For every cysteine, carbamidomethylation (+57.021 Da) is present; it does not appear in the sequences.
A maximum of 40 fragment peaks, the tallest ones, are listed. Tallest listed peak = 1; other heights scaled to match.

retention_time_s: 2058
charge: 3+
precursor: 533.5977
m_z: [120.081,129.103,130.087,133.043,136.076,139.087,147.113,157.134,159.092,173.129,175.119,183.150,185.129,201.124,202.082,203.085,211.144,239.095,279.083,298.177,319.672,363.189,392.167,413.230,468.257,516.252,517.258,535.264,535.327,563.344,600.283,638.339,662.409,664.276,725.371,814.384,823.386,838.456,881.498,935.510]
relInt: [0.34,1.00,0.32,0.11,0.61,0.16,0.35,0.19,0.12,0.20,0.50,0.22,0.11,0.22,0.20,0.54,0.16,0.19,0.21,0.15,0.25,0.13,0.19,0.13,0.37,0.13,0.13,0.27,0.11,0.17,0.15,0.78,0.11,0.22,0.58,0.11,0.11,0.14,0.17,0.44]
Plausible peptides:
  M(ox)MLSGGAPLSPQTHR	0.75
  MM(ox)LSGGAPLSPQTHR	0.25
These differ only in where the modification sits.
Neutral mass: 1597.771 Da
Peaks accounted for for the first candidate: 175.119 = y1 | 202.082 = internal-SGG | 279.083 = b2 | 298.177 = internal-PLS | 319.672 = y5²⁺ | 363.189 = y6²⁺ | 392.167 = b3 | 413.230 = y3 | 468.257 = y8²⁺ | 600.283 = b7-CH4SO | 638.339 = y5 | 664.276 = b7 | 725.371 = y6 | 838.456 = y7 | 935.510 = y8

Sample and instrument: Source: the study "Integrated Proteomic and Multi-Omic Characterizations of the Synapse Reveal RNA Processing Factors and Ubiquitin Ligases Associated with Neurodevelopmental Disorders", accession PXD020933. Organisms in this study: Homo sapiens and Mus musculus. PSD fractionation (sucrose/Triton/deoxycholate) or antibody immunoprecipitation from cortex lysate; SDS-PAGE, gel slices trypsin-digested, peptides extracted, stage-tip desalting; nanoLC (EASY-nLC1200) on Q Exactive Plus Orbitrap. Protein digestion was performed with trypsin. MS/MS fragmentation: HCD.